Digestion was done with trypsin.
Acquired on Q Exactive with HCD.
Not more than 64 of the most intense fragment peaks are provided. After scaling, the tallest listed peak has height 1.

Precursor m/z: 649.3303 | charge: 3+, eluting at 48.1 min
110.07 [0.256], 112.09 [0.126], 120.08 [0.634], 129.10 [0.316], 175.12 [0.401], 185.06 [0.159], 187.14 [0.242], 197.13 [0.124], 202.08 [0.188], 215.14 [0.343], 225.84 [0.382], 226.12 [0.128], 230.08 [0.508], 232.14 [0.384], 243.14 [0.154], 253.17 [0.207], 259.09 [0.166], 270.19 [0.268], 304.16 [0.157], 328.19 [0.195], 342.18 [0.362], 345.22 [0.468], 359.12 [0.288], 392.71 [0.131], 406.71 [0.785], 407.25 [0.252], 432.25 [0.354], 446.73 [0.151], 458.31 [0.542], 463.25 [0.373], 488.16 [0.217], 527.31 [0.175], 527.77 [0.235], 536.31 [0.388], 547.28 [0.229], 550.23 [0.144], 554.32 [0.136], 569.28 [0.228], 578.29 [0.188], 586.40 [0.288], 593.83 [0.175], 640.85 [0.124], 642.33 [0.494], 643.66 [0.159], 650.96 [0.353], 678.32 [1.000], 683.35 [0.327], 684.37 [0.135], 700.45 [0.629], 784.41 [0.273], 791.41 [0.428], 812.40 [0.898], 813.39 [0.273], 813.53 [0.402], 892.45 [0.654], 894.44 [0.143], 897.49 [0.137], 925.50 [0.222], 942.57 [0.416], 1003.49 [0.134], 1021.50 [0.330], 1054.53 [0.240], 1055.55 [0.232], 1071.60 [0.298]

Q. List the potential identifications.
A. LRHFEELETIMDREK, confident

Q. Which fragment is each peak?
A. 110.07 immonium H, 112.09 immonium R-NH3, 120.08 immonium F, 129.10 y1-H2O, 187.14 internal TI-CO, 197.13 internal TI-H2O, 215.14 internal TI, 243.14 internal EL, 253.17 b2-NH3, 259.09 internal EE, 270.19 b2, 342.18 b5^2+, 406.71 b6^2+, 407.25 b3, 432.25 y3, 446.73 y7^2+, 463.25 b7^2+, 527.77 b8^2+, 536.31 b4-H2O, 547.28 y4, 554.32 b4, 569.28 b9-H2O^2+, 578.29 b9^2+, 643.66 prec-NH3^3+, 678.32 y5, 683.35 b5, 784.41 a6, 791.41 y6, 812.40 b6, 892.45 y7, 897.49 a7, 925.50 b7, 1003.49 y8-H2O, 1021.50 y8, 1054.53 b8

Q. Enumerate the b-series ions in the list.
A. b2, b3, b4, b5, b6, b7, b8 and b9.

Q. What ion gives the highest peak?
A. What appears at m/z 678.32 is y5, namely the last 5 residues (MDREK), charge 1+.

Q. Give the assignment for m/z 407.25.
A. The peak at m/z 407.25 belongs to b3, i.e. the first 3 residues (LRH), charge 1+.

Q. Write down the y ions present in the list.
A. y3, y4, y5, y6, y7 and y8.